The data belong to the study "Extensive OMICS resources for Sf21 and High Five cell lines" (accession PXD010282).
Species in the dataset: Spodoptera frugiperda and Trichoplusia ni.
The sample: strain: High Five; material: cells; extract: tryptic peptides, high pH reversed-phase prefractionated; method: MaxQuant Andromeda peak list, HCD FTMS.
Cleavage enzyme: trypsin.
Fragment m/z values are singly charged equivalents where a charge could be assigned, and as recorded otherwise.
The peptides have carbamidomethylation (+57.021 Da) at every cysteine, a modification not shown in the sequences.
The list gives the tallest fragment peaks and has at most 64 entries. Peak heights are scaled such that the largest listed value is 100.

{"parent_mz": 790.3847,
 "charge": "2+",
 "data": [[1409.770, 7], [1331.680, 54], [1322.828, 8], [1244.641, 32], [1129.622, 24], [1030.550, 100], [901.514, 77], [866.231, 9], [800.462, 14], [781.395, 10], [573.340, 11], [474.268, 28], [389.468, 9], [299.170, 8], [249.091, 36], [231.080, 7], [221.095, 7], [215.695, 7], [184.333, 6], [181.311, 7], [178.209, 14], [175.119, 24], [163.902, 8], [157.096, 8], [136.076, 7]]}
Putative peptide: M(+15.99)TSDVETNIVAVER
Match confidence: very strong, 99%
Mods: oxidation on M1; Chemical formula: C64H110N18O26S; Calculated mass: 1578.7559 Da; Matched intensity: 79%; Bonds covered: 9 of 13; Protein: ABC-type glutathione-S-conjugate transporter (LOC113497341, A0A7E5VWF1); Organism: Trichoplusia ni; Precursor neutral mass: 1578.755 Da; Residues whose order the peaks leave open: M1-T2, N8-I9, A11-E13
Assignments:
- 175.119: y1
- 221.095: a2
- 231.080: b2-H2O
- 249.091: b2
- 474.268: y4
- 573.340: y5
- 800.462: y7
- 901.514: y8
- 1030.550: y9
- 1129.622: y10
- 1244.641: y11
- 1331.680: y12